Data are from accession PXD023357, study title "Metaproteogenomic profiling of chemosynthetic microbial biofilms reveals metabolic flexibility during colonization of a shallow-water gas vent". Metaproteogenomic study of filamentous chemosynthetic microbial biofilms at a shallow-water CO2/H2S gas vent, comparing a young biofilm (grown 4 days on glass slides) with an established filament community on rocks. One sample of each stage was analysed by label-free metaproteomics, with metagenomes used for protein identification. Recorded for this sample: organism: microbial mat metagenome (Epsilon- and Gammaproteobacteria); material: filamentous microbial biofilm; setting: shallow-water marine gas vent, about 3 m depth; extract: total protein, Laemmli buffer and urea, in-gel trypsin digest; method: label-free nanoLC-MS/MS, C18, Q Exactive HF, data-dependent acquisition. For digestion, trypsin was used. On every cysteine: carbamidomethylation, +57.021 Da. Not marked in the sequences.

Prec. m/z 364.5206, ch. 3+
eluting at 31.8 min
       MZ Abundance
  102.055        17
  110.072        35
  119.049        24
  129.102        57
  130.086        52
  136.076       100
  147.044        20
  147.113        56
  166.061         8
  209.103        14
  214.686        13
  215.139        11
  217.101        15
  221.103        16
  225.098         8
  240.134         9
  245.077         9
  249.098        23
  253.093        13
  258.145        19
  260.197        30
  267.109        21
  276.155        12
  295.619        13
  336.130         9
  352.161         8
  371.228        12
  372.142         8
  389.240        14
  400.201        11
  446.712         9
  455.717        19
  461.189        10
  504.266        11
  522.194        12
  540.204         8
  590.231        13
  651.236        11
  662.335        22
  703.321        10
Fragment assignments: 102.055 imm(E) | 110.072 imm(H) | 129.102 y1-H2O | 130.086 y1-NH3 | 147.113 y1 | 209.103 b2 | 258.145 y2-H2O | 276.155 y2 | 295.619 b5++ | 352.161 b6++ | 371.228 y3-H2O | 389.240 y3 | 461.189 b4 | 590.231 b5 | 703.321 b6
ID: AHDHQ(deam)LIEK
Certainty: 99%
Mods: deamidation on Q5
Molecular formula: C47H74N14O16
Calculated monoisotopic mass: 1090.5407 Da
Matched intensity: 44%
Cleavages seen: 6 of 8
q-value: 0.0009
Order taken from the database: A1-H2, D3-H4